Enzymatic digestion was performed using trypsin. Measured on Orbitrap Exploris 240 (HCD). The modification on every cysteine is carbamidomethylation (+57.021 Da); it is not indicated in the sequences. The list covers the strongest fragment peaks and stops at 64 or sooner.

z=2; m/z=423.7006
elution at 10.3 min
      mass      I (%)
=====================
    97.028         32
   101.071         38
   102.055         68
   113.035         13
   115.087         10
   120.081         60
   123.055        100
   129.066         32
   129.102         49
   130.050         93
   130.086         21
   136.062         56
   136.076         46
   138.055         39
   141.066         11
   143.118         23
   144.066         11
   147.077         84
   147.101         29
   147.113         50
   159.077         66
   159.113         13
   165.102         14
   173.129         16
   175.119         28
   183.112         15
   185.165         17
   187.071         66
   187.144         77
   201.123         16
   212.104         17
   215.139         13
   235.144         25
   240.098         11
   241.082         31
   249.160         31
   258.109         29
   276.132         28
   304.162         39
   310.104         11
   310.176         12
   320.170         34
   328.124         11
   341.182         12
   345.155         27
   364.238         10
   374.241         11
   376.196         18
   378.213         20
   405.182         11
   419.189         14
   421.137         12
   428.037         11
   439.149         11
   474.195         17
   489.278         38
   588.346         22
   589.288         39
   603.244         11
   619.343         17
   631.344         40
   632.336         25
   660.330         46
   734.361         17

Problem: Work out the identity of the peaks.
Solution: 175.119 = y_1; 304.162 = y_2; 419.189 = y_3; 660.330 = y_6; 187.071 = b_2; 258.109 = b_3; 240.098 = b_3-H2O; 159.077 = a_2; 102.055 = immonium E

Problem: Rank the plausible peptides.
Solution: DAAGIDER (0.99)

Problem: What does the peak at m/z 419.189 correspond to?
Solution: m/z 419.189 is labelled y_3, which refers to the last 3 residues (DER), charge 1+.

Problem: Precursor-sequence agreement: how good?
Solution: The calculated m/z is 423.7012, so the error is -1.5 ppm.